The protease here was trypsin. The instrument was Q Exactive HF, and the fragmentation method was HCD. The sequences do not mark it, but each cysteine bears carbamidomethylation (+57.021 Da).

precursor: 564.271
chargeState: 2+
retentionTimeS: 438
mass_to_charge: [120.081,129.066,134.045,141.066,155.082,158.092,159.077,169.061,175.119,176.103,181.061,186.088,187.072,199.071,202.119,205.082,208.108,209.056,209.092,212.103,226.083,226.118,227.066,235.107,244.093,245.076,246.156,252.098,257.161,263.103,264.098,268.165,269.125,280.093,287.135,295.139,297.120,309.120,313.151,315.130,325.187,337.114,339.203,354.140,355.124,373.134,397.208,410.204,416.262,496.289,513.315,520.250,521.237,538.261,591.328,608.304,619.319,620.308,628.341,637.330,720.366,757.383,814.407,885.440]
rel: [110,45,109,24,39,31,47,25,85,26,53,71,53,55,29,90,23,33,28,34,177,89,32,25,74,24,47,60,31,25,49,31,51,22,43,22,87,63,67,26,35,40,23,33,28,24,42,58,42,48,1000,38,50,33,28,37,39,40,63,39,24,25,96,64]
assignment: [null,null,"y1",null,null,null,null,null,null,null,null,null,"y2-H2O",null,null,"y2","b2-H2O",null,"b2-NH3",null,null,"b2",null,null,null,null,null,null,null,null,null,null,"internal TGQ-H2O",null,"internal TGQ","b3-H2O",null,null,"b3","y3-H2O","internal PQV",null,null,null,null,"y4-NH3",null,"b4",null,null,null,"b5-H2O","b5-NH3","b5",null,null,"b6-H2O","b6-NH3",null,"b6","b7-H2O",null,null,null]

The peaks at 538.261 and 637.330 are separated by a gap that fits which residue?
The spacing comes out at 99.069. That corresponds to valine (V), residue mass 99.068.

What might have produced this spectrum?
QPSPQVTGQAD
Reliability: firm
Not ruled out: none

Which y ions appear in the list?
y1 and y2.

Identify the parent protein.
non-specific serine/threonine protein kinase (PPK2, Q9FK52), residues 13 to 23; number of other genes with the same peptide: 2.